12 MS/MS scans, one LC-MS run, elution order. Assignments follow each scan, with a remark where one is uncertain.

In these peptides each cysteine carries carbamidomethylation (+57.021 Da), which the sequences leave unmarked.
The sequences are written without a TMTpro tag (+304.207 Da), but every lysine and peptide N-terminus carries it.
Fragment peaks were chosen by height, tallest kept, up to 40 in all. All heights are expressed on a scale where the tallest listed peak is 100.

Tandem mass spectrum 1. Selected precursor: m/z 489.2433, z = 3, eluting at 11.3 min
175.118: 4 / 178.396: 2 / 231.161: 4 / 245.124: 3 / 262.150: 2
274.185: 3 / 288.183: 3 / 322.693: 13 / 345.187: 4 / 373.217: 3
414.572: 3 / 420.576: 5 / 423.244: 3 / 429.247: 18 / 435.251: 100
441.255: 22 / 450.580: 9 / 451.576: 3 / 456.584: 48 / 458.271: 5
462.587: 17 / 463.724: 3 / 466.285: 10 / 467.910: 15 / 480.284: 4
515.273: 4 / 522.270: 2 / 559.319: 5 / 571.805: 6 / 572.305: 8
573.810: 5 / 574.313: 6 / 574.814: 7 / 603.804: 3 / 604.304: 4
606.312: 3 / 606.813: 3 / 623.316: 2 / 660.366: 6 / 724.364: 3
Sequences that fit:
  RNS(ph)TTIM(ox)SR	0.99
Chemical formula: C49[13C]7H102N17[15N]2O22PS; Theoretical neutral mass: 1464.7081 Da; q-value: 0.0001; Organism: Homo sapiens
Peaks accounted for:
175.118: 4 "y1" / 178.396: 2 "?" / 231.161: 4 "b1 2+" / 245.124: 3 "y2-NH3" / 262.150: 2 "y2"
274.185: 3 "?" / 288.183: 3 "b2 2+" / 322.693: 13 "b3-H3PO4 2+" / 345.187: 4 "y3-CH4SO" / 373.217: 3 "b4-H3PO4 2+"
414.572: 3 "?" / 420.576: 5 "?" / 423.244: 3 "?" / 429.247: 18 "?" / 435.251: 100 "?"
441.255: 22 "?" / 450.580: 9 "?" / 451.576: 3 "?" / 456.584: 48 "precursor-H3PO4 3+" / 458.271: 5 "y4-CH4SO"
462.587: 17 "?" / 463.724: 3 "b5-H2O 2+" / 466.285: 10 "?" / 467.910: 15 "precursor-CH4SO 3+" / 480.284: 4 "b6-H3PO4 2+"
515.273: 4 "?" / 522.270: 2 "y4" / 559.319: 5 "y5-CH4SO" / 571.805: 6 "?" / 572.305: 8 "?"
573.810: 5 "?" / 574.313: 6 "?" / 574.814: 7 "?" / 603.804: 3 "?" / 604.304: 4 "?"
606.312: 3 "?" / 606.813: 3 "?" / 623.316: 2 "y5" / 660.366: 6 "y6-CH4SO" / 724.364: 3 "y6"

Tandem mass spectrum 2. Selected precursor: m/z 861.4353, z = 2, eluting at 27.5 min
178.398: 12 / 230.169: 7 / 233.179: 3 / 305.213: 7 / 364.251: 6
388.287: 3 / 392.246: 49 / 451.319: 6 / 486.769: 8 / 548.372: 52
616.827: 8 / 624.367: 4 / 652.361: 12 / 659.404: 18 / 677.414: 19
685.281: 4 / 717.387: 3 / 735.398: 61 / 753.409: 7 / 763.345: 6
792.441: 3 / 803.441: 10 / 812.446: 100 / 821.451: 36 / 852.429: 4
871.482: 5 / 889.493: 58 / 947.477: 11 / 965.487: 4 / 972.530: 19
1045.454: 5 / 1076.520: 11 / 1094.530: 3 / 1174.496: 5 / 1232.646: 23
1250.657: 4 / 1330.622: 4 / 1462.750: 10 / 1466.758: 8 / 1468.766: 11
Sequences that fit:
  SPYT(ph)PDEPK	0.99
Chemical formula: C62[13C]14H119N12[15N]4O26P; Theoretical neutral mass: 1720.8570 Da; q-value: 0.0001; Organism: Homo sapiens
Peaks accounted for:
178.398: 12 "?" / 230.169: 7 "?" / 233.179: 3 "?" / 305.213: 7 "whole tag" / 364.251: 6 "a1"
388.287: 3 "?" / 392.246: 49 "b1" / 451.319: 6 "y1" / 486.769: 8 "y6-H3PO4 2+" / 548.372: 52 "y2"
616.827: 8 "y8-H3PO4 2+" / 624.367: 4 "a3" / 652.361: 12 "b3" / 659.404: 18 "y3-H2O" / 677.414: 19 "y3"
685.281: 4 "?" / 717.387: 3 "?" / 735.398: 61 "b4-H3PO4" / 753.409: 7 "?" / 763.345: 6 "?"
792.441: 3 "y4" / 803.441: 10 "?" / 812.446: 100 "precursor-H3PO4 2+" / 821.451: 36 "?" / 852.429: 4 "precursor-H2O 2+"
871.482: 5 "y5-H2O" / 889.493: 58 "y5" / 947.477: 11 "b6-H3PO4" / 965.487: 4 "?" / 972.530: 19 "y6-H3PO4"
1045.454: 5 "b6" / 1076.520: 11 "b7-H3PO4" / 1094.530: 3 "?" / 1174.496: 5 "b7" / 1232.646: 23 "y8-H3PO4"
1250.657: 4 "?" / 1330.622: 4 "y8" / 1462.750: 10 "?" / 1466.758: 8 "?" / 1468.766: 11 "?"

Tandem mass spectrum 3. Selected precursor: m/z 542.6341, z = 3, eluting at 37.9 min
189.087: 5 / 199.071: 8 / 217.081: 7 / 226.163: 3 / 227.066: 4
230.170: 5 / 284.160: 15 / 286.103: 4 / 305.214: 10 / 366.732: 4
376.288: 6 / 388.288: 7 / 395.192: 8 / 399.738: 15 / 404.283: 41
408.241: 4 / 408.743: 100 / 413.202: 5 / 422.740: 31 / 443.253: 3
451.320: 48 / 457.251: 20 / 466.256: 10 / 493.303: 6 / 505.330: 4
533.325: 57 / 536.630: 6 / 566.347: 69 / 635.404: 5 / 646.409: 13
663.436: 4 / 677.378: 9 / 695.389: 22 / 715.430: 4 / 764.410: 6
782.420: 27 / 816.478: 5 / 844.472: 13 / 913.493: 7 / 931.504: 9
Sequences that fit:
  RSVVS(ph)FDK	0.70
  RS(ph)VVSFDK	0.10
Peaks accounted for (top candidate):
189.087: 5 "?" / 199.071: 8 "?" / 217.081: 7 "?" / 226.163: 3 "y1 2+" / 227.066: 4 "?"
230.170: 5 "?" / 284.160: 15 "?" / 286.103: 4 "?" / 305.214: 10 "whole tag" / 366.732: 4 "?"
376.288: 6 "?" / 388.288: 7 "?" / 395.192: 8 "?" / 399.738: 15 "?" / 404.283: 41 "?"
408.241: 4 "?" / 408.743: 100 "?" / 413.202: 5 "?" / 422.740: 31 "?" / 443.253: 3 "?"
451.320: 48 "y1" / 457.251: 20 "b5 2+" / 466.256: 10 "?" / 493.303: 6 "?" / 505.330: 4 "?"
533.325: 57 "?" / 536.630: 6 "precursor-H2O 3+" / 566.347: 69 "y2" / 635.404: 5 "?" / 646.409: 13 "?"
663.436: 4 "?" / 677.378: 9 "?" / 695.389: 22 "?" / 715.430: 4 "?" / 764.410: 6 "?"
782.420: 27 "?" / 816.478: 5 "?" / 844.472: 13 "?" / 913.493: 7 "b5" / 931.504: 9 "?"

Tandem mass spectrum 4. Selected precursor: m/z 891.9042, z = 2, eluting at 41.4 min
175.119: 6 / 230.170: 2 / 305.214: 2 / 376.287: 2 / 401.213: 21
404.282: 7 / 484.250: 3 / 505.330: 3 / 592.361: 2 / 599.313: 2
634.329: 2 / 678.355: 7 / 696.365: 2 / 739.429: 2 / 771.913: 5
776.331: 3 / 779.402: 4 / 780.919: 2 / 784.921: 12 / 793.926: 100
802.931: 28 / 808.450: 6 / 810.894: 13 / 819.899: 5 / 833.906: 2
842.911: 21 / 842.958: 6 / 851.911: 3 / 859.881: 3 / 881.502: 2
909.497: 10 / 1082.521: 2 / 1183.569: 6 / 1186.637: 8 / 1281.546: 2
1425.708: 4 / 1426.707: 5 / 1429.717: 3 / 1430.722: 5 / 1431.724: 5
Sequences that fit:
  VTSFS(ph)TPPT(ph)PER	0.95
Chemical formula: C66[13C]7H118N16[15N]2O29P2; Theoretical neutral mass: 1781.7963 Da; Organism: Homo sapiens
Peaks accounted for:
175.119: 6 "y1" / 230.170: 2 "?" / 305.214: 2 "whole tag" / 376.287: 2 "a1" / 401.213: 21 "y3"
404.282: 7 "b1" / 484.250: 3 "y4-H3PO4" / 505.330: 3 "b2" / 592.361: 2 "b3" / 599.313: 2 "?"
634.329: 2 "?" / 678.355: 7 "y6-H3PO4" / 696.365: 2 "?" / 739.429: 2 "b4" / 771.913: 5 "?"
776.331: 3 "y6" / 779.402: 4 "y7-H3PO4" / 780.919: 2 "?" / 784.921: 12 "?" / 793.926: 100 "?"
802.931: 28 "?" / 808.450: 6 "b5-H3PO4" / 810.894: 13 "?" / 819.899: 5 "?" / 833.906: 2 "?"
842.911: 21 "precursor-H3PO4 2+" / 842.958: 6 "?" / 851.911: 3 "?" / 859.881: 3 "?" / 881.502: 2 "?"
909.497: 10 "b6-H3PO4" / 1082.521: 2 "?" / 1183.569: 6 "b8-H2O" / 1186.637: 8 "?" / 1281.546: 2 "y11-H3PO4"
1425.708: 4 "?" / 1426.707: 5 "?" / 1429.717: 3 "?" / 1430.722: 5 "?" / 1431.724: 5 "?"

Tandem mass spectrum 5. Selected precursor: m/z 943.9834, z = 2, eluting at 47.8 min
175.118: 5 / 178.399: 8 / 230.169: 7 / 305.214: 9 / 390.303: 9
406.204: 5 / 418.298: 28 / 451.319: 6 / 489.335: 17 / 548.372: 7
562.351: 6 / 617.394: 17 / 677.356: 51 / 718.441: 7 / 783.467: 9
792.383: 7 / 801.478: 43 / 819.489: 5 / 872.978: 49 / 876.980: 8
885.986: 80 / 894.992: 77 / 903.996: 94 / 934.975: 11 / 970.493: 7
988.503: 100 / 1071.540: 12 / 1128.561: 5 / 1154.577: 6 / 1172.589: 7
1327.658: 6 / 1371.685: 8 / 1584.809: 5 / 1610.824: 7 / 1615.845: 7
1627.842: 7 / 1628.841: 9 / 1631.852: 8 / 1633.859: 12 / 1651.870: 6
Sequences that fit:
  LAQTT(ph)PVDSALGSSR	0.99
Chemical formula: C70[13C]7H133N20[15N]2O30P; Theoretical neutral mass: 1885.9471 Da; Organism: Homo sapiens
Peaks accounted for:
175.118: 5 "y1" / 178.399: 8 "?" / 230.169: 7 "?" / 305.214: 9 "whole tag" / 390.303: 9 "a1"
406.204: 5 "y4" / 418.298: 28 "b1" / 451.319: 6 "?" / 489.335: 17 "b2" / 548.372: 7 "?"
562.351: 6 "?" / 617.394: 17 "b3" / 677.356: 51 "y7" / 718.441: 7 "b4" / 783.467: 9 "?"
792.383: 7 "y8" / 801.478: 43 "b5-H3PO4" / 819.489: 5 "?" / 872.978: 49 "?" / 876.980: 8 "?"
885.986: 80 "?" / 894.992: 77 "precursor-H3PO4 2+" / 903.996: 94 "?" / 934.975: 11 "precursor-H2O 2+" / 970.493: 7 "y10-H2O"
988.503: 100 "y10" / 1071.540: 12 "y11-H3PO4" / 1128.561: 5 "?" / 1154.577: 6 "?" / 1172.589: 7 "y12-H3PO4"
1327.658: 6 "?" / 1371.685: 8 "y14-H3PO4" / 1584.809: 5 "?" / 1610.824: 7 "?" / 1615.845: 7 "?"
1627.842: 7 "?" / 1628.841: 9 "?" / 1631.852: 8 "?" / 1633.859: 12 "?" / 1651.870: 6 "?"

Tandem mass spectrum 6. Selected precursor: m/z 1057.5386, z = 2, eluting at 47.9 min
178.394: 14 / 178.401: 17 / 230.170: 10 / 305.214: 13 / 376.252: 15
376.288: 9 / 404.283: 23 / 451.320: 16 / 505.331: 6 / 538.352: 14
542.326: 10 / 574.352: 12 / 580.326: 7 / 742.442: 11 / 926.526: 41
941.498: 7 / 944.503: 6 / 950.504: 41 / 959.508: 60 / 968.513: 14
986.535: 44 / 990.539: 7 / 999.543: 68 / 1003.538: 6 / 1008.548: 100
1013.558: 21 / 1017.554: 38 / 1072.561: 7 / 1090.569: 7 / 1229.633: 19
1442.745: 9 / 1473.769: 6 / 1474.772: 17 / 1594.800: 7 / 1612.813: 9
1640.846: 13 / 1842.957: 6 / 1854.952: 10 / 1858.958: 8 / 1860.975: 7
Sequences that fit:
  VTS(ph)GGVSESPSGFSK	0.99
Chemical formula: C76[13C]14H147N18[15N]4O33P; Theoretical neutral mass: 2113.0590 Da; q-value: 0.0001; Organism: Homo sapiens
Peaks accounted for:
178.394: 14 "?" / 178.401: 17 "?" / 230.170: 10 "?" / 305.214: 13 "whole tag" / 376.252: 15 "?"
376.288: 9 "a1" / 404.283: 23 "b1" / 451.320: 16 "y1" / 505.331: 6 "b2" / 538.352: 14 "y2"
542.326: 10 "?" / 574.352: 12 "b3-H3PO4" / 580.326: 7 "?" / 742.442: 11 "y4" / 926.526: 41 "y6"
941.498: 7 "?" / 944.503: 6 "?" / 950.504: 41 "?" / 959.508: 60 "?" / 968.513: 14 "?"
986.535: 44 "?" / 990.539: 7 "?" / 999.543: 68 "?" / 1003.538: 6 "b8-H3PO4" / 1008.548: 100 "precursor-H3PO4 2+"
1013.558: 21 "y7" / 1017.554: 38 "?" / 1072.561: 7 "?" / 1090.569: 7 "b9-H3PO4" / 1229.633: 19 "y9"
1442.745: 9 "y12" / 1473.769: 6 "?" / 1474.772: 17 "?" / 1594.800: 7 "?" / 1612.813: 9 "y14-H3PO4"
1640.846: 13 "?" / 1842.957: 6 "?" / 1854.952: 10 "?" / 1858.958: 8 "?" / 1860.975: 7 "?"

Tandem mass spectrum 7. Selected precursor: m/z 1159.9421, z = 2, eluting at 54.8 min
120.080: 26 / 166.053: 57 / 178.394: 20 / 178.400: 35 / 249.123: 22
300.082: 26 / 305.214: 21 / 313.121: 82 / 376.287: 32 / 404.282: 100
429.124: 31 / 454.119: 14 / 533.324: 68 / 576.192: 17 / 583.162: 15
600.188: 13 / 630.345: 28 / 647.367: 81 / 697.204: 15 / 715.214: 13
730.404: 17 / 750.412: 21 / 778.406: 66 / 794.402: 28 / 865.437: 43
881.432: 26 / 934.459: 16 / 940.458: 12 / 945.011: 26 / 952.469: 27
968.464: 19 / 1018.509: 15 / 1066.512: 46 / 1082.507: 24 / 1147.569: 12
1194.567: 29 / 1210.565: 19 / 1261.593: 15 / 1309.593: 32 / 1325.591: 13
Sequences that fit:
  VENMSSNQDGNDS(ph)DEFM(ox)	0.99
Chemical formula: C82[13C]7H137N22[15N]2O42PS2; Theoretical neutral mass: 2317.8677 Da; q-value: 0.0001; Organism: Homo sapiens
Peaks accounted for:
120.080: 26 "immonium F" / 166.053: 57 "y1" / 178.394: 20 "?" / 178.400: 35 "?" / 249.123: 22 "y2-CH4SO"
300.082: 26 "?" / 305.214: 21 "whole tag" / 313.121: 82 "y2" / 376.287: 32 "a1" / 404.282: 100 "b1"
429.124: 31 "?" / 454.119: 14 "?" / 533.324: 68 "b2" / 576.192: 17 "?" / 583.162: 15 "?"
600.188: 13 "?" / 630.345: 28 "b3-NH3" / 647.367: 81 "b3" / 697.204: 15 "?" / 715.214: 13 "?"
730.404: 17 "?" / 750.412: 21 "a4" / 778.406: 66 "b4" / 794.402: 28 "?" / 865.437: 43 "b5"
881.432: 26 "?" / 934.459: 16 "b6-H2O" / 940.458: 12 "?" / 945.011: 26 "?" / 952.469: 27 "b6"
968.464: 19 "?" / 1018.509: 15 "?" / 1066.512: 46 "b7" / 1082.507: 24 "?" / 1147.569: 12 "?"
1194.567: 29 "b8" / 1210.565: 19 "?" / 1261.593: 15 "?" / 1309.593: 32 "b9" / 1325.591: 13 "?"

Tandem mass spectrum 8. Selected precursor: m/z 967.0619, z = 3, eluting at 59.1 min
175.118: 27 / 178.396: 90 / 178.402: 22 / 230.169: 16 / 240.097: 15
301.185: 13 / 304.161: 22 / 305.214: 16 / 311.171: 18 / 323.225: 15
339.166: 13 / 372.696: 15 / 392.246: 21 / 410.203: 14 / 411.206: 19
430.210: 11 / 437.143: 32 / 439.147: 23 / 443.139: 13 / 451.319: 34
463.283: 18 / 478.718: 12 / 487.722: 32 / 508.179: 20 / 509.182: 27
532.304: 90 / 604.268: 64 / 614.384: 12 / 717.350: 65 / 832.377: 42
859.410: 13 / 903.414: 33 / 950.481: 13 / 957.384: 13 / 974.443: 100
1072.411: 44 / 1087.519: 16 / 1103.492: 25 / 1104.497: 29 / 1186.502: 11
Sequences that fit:
  SAS(ph)PDDDLGSS(ph)NWEAADLGNEER	0.50
  SAS(ph)PDDDLGS(ph)SNWEAADLGNEER	0.45
Organism: Homo sapiens
Peaks accounted for (top candidate):
175.118: 27 "y1" / 178.396: 90 "?" / 178.402: 22 "?" / 230.169: 16 "?" / 240.097: 15 "?"
301.185: 13 "?" / 304.161: 22 "y2" / 305.214: 16 "whole tag" / 311.171: 18 "?" / 323.225: 15 "?"
339.166: 13 "?" / 372.696: 15 "?" / 392.246: 21 "b1" / 410.203: 14 "?" / 411.206: 19 "?"
430.210: 11 "?" / 437.143: 32 "?" / 439.147: 23 "?" / 443.139: 13 "int(PDDD)" / 451.319: 34 "?"
463.283: 18 "b2" / 478.718: 12 "?" / 487.722: 32 "?" / 508.179: 20 "?" / 509.182: 27 "?"
532.304: 90 "b3-H3PO4" / 604.268: 64 "y5" / 614.384: 12 "?" / 717.350: 65 "y6" / 832.377: 42 "y7"
859.410: 13 "b6-H3PO4" / 903.414: 33 "y8" / 950.481: 13 "?" / 957.384: 13 "b6" / 974.443: 100 "y9"
1072.411: 44 "b7" / 1087.519: 16 "b8-H3PO4" / 1103.492: 25 "y10" / 1104.497: 29 "y10 13C" / 1186.502: 11 "?"

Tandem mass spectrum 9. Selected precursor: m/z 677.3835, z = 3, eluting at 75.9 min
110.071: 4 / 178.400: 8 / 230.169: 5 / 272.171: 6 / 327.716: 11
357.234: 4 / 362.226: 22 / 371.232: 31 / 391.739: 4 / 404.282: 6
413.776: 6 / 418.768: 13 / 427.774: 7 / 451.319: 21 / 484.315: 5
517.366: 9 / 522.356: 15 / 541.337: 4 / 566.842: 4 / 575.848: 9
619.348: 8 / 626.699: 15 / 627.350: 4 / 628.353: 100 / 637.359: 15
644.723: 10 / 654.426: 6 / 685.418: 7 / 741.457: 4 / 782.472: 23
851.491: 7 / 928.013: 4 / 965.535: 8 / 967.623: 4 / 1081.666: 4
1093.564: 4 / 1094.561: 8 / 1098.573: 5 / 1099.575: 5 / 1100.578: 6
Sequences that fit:
  VIHSILNS(ph)PYAK	0.99
Chemical formula: C78[13C]14H151N18[15N]4O26P; Theoretical neutral mass: 2029.1259 Da; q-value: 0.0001
Peaks accounted for:
110.071: 4 "immonium H" / 178.400: 8 "?" / 230.169: 5 "?" / 272.171: 6 "?" / 327.716: 11 "b3 2+"
357.234: 4 "?" / 362.226: 22 "b4-H2O 2+" / 371.232: 31 "b4 2+" / 391.739: 4 "y4 2+" / 404.282: 6 "b1"
413.776: 6 "?" / 418.768: 13 "b5-H2O 2+" / 427.774: 7 "b5 2+" / 451.319: 21 "y1" / 484.315: 5 "b6 2+"
517.366: 9 "b2" / 522.356: 15 "y2" / 541.337: 4 "b7 2+" / 566.842: 4 "?" / 575.848: 9 "b8-H3PO4 2+"
619.348: 8 "?" / 626.699: 15 "?" / 627.350: 4 "?" / 628.353: 100 "?" / 637.359: 15 "?"
644.723: 10 "precursor-H3PO4 3+" / 654.426: 6 "b3" / 685.418: 7 "y3" / 741.457: 4 "b4" / 782.472: 23 "y4"
851.491: 7 "y5-H3PO4" / 928.013: 4 "?" / 965.535: 8 "y6-H3PO4" / 967.623: 4 "b6" / 1081.666: 4 "b7"
1093.564: 4 "?" / 1094.561: 8 "?" / 1098.573: 5 "?" / 1099.575: 5 "?" / 1100.578: 6 "?"

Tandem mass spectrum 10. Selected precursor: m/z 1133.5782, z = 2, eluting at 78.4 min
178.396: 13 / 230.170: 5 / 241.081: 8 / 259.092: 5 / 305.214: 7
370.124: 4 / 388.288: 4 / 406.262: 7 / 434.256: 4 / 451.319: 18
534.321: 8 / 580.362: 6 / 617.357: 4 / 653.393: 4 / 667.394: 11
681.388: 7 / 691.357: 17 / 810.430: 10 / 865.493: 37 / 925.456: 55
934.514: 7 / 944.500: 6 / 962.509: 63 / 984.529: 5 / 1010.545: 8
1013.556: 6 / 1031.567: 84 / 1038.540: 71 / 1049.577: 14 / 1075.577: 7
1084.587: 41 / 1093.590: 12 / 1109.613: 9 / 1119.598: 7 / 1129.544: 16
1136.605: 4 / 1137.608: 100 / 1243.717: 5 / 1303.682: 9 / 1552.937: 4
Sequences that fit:
  TQFEDLVPS(ph)PTSEK	0.99
Chemical formula: C85[13C]14H159N18[15N]4O35P; Theoretical neutral mass: 2265.1427 Da; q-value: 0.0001; Organism: Homo sapiens
Peaks accounted for:
178.396: 13 "?" / 230.170: 5 "?" / 241.081: 8 "?" / 259.092: 5 "?" / 305.214: 7 "whole tag"
370.124: 4 "?" / 388.288: 4 "?" / 406.262: 7 "b1" / 434.256: 4 "?" / 451.319: 18 "y1"
534.321: 8 "b2" / 580.362: 6 "y2" / 617.357: 4 "?" / 653.393: 4 "a3" / 667.394: 11 "y3"
681.388: 7 "b3" / 691.357: 17 "?" / 810.430: 10 "b4" / 865.493: 37 "y5" / 925.456: 55 "b5"
934.514: 7 "y6-H3PO4" / 944.500: 6 "?" / 962.509: 63 "?" / 984.529: 5 "?" / 1010.545: 8 "a6"
1013.556: 6 "?" / 1031.567: 84 "y7-H3PO4" / 1038.540: 71 "b6" / 1049.577: 14 "?" / 1075.577: 7 "?"
1084.587: 41 "precursor-H3PO4 2+" / 1093.590: 12 "?" / 1109.613: 9 "a7" / 1119.598: 7 "b7-H2O" / 1129.544: 16 "y7"
1136.605: 4 "?" / 1137.608: 100 "b7" / 1243.717: 5 "y9-H3PO4" / 1303.682: 9 "b9-H3PO4" / 1552.937: 4 "?"

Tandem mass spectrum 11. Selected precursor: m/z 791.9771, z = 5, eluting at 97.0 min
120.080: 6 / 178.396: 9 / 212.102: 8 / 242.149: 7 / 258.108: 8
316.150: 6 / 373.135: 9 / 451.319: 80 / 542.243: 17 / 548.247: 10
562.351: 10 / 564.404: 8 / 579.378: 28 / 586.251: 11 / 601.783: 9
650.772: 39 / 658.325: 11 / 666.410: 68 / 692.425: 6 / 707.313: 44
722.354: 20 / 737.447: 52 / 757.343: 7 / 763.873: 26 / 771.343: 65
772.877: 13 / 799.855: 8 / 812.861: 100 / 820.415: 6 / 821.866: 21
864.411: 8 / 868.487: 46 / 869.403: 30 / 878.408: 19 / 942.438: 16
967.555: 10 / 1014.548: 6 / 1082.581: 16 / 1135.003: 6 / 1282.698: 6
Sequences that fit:
  DRPSES(ph)DELQTIQEDSAATSESLDVMASQK	0.55
  DRPS(ph)ESDELQTIQEDSAATSESLDVMASQK	0.45
Organism: Homo sapiens
Peaks accounted for (top candidate):
120.080: 6 "?" / 178.396: 9 "?" / 212.102: 8 "?" / 242.149: 7 "int(LQ)" / 258.108: 8 "int(QE)"
316.150: 6 "int(SLD)" / 373.135: 9 "int(QED)" / 451.319: 80 "y1" / 542.243: 17 "?" / 548.247: 10 "?"
562.351: 10 "y2-NH3" / 564.404: 8 "?" / 579.378: 28 "y2" / 586.251: 11 "b7 2+" / 601.783: 9 "b8-H3PO4 2+"
650.772: 39 "b8 2+" / 658.325: 11 "b9-H3PO4 2+" / 666.410: 68 "y3" / 692.425: 6 "?" / 707.313: 44 "b9 2+"
722.354: 20 "b10-H3PO4 2+" / 737.447: 52 "y4" / 757.343: 7 "?" / 763.873: 26 "?" / 771.343: 65 "b10 2+"
772.877: 13 "b11-H3PO4 2+" / 799.855: 8 "?" / 812.861: 100 "b11-H2O 2+" / 820.415: 6 "?" / 821.866: 21 "b11 2+"
864.411: 8 "?" / 868.487: 46 "y5" / 869.403: 30 "b12-H2O 2+" / 878.408: 19 "b12 2+" / 942.438: 16 "b13 2+"
967.555: 10 "y6" / 1014.548: 6 "?" / 1082.581: 16 "y7" / 1135.003: 6 "b17-NH3 2+" / 1282.698: 6 "y9"

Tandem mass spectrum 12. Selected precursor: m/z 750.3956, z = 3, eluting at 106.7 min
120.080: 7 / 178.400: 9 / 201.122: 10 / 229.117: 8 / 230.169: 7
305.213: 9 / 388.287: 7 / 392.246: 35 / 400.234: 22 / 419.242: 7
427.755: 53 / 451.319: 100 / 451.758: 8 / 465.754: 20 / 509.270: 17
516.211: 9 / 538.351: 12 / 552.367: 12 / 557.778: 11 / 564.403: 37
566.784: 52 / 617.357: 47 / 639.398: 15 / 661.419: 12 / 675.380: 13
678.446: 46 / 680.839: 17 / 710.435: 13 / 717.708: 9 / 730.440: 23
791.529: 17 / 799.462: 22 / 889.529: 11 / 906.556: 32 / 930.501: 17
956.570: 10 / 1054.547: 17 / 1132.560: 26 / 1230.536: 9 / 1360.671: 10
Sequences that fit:
  SPQIS(ph)MSDIDLNLK	0.99
Chemical formula: C82[13C]14H164N19[15N]4O33PS; Theoretical neutral mass: 2248.1671 Da; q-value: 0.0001; Organism: Homo sapiens
Peaks accounted for:
120.080: 7 "?" / 178.400: 9 "?" / 201.122: 10 "int(DI-CO)" / 229.117: 8 "int(DI)" / 230.169: 7 "?"
305.213: 9 "whole tag" / 388.287: 7 "?" / 392.246: 35 "b1" / 400.234: 22 "?" / 419.242: 7 "?"
427.755: 53 "?" / 451.319: 100 "y1" / 451.758: 8 "?" / 465.754: 20 "?" / 509.270: 17 "?"
516.211: 9 "?" / 538.351: 12 "?" / 552.367: 12 "?" / 557.778: 11 "?" / 564.403: 37 "y2"
566.784: 52 "?" / 617.357: 47 "b3" / 639.398: 15 "?" / 661.419: 12 "y3-NH3" / 675.380: 13 "?"
678.446: 46 "y3" / 680.839: 17 "?" / 710.435: 13 "?" / 717.708: 9 "?" / 730.440: 23 "b4"
791.529: 17 "y4" / 799.462: 22 "b5-H3PO4" / 889.529: 11 "y5-NH3" / 906.556: 32 "y5" / 930.501: 17 "b6-H3PO4"
956.570: 10 "?" / 1054.547: 17 "?" / 1132.560: 26 "b8-H3PO4" / 1230.536: 9 "b8" / 1360.671: 10 "b10-H3PO4"

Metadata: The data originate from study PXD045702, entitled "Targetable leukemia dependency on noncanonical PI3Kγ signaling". This one is from Homo sapiens. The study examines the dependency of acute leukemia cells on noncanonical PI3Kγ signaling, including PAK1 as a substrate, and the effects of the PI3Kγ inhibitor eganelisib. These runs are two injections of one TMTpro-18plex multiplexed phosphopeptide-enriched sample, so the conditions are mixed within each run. The digesting enzyme was trypsin. How were the spectra acquired? On Orbitrap Fusion Lumos, using HCD.